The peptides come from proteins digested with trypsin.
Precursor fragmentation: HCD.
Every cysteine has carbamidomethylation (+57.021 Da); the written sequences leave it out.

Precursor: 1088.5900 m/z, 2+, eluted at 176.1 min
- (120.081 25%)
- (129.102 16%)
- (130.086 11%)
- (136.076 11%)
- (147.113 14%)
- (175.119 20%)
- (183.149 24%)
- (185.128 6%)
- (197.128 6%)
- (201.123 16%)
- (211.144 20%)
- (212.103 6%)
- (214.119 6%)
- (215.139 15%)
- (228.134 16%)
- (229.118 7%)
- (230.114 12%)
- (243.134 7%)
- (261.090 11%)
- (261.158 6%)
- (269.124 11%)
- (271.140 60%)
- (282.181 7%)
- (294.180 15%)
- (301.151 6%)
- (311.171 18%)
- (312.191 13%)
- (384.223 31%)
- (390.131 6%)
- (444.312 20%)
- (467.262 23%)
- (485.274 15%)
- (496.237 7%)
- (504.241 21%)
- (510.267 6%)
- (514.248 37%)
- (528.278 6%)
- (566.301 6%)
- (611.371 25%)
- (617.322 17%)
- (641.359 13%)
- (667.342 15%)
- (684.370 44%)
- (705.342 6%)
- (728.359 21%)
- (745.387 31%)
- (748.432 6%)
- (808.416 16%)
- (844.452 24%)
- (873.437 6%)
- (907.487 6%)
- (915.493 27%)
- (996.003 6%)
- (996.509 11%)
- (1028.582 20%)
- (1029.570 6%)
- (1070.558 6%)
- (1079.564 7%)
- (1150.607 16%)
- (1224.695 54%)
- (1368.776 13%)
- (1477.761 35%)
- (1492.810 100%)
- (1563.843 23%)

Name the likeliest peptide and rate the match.
[Carbamyl]-LGGLTQAPGNPVLAVQINQDK 99%

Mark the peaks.
129.102 [a1] | 130.086 [y1-NH3] | 147.113 [y1] | 185.128 [internal LA] | 197.128 [internal PV] | 212.103 [internal NP] | 214.119 [b2] | 215.139 [internal LT] | 228.134 [internal VQ] | 230.114 [internal TQ] | 269.124 [internal PGN] | 271.140 [b3] | 301.151 [internal TQA] | 311.171 [internal NPV] | 384.223 [b4] | 467.262 [b5-H2O] | 485.274 [b5] | 504.241 [y4] | 617.322 [y5] | 667.342 [b7-NH3] | 684.370 [b7] | 728.359 [y6-NH3] | 745.387 [y6] | 844.452 [y7] | 915.493 [y8] | 1028.582 [y9] | 1224.695 [y11] | 1492.810 [y14] | 1563.843 [y15]

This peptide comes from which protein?
Splicing factor U2AF 65 kDa subunit (U2AF2, P26368), residues 175 to 195.